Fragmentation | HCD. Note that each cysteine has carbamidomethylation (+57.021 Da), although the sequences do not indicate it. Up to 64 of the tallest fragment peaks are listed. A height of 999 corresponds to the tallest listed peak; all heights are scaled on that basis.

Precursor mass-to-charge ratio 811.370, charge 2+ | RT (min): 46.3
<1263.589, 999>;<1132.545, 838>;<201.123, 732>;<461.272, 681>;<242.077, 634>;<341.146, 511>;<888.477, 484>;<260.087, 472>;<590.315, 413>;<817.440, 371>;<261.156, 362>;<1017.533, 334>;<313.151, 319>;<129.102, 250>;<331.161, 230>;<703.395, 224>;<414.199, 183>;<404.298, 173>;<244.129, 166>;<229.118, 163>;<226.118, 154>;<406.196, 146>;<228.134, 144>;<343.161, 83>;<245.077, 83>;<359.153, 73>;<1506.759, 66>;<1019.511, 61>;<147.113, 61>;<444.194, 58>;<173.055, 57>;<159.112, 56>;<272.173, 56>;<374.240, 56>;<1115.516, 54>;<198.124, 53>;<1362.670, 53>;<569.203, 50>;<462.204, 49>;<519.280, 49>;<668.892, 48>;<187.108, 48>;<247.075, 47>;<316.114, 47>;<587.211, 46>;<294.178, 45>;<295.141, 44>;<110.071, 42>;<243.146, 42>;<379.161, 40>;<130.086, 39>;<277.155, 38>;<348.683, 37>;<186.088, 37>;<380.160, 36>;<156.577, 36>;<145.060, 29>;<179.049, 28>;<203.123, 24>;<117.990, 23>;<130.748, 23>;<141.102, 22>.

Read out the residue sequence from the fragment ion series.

Precursor: m/z 811.370; charge: 2+; neutral mass: 1620.725 Da.

In the y series, reading runs from the C-terminus and begins at water plus a proton (19.018):
y1 147.113: +128.095 = K
y2 261.156: +114.043 = N
y3 374.240: +113.084 = L/I
y4 461.272: +87.032 = S
y5 590.315: +129.043 = E
y6 703.395: +113.080 = L/I
y7 817.440: +114.045 = N
y8 888.477: +71.037 = A
y10 1132.545: +244.068 = a gap that may be D + E (this step gives no order)
y11 1263.589: +131.044 = M
Interval from the last y ion to the full peptide (MH+): 358.14 = a gap of unknown composition

The b ladder begins at 1.007 (a proton) and is read from the N-terminus:
b2 173.055: +172.048 = a gap that may be D + G (this step gives no order)
b3 260.087: +87.032 = S
b4 359.153: +99.066 = V

The steps fix <gap 172.048>SVM<gap 244.068>ANLESLNK, where a mass stands for residues that they leave open. Read L as L or I.

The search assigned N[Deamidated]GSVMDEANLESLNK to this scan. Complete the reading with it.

N[Deamidated]G weighs 172.048, for the gap of 172.048.
DE weighs 244.070, for the gap of 244.068.
Peptide mass: 1620.730 Da (calculated).

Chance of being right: 99%
Fragment matches: 129.102 (y1-H2O), 130.086 (y1-NH3), 145.060 (a2), 147.113 (y1), 159.112 (SV-CO internal), 173.055 (b2), 186.088 (AN internal), 187.108 (SV internal), 201.123 (SL internal), 228.134 (NL internal), 242.077 (b3-H2O), 243.146 (y2-H2O), 244.129 (y2-NH3), 245.077 (DE internal), 247.075 (MD internal), 260.087 (b3), 261.156 (y2), 316.114 (DEA internal), 331.161 (a4), 341.146 (b4-H2O), 359.153 (b4), 374.240 (y3), 461.272 (y4), 587.211 (b6-H2O), 590.315 (y5), 703.395 (y6), 817.440 (y7), 888.477 (y8), 1115.516 (y10-NH3), 1132.545 (y10), 1263.589 (y11)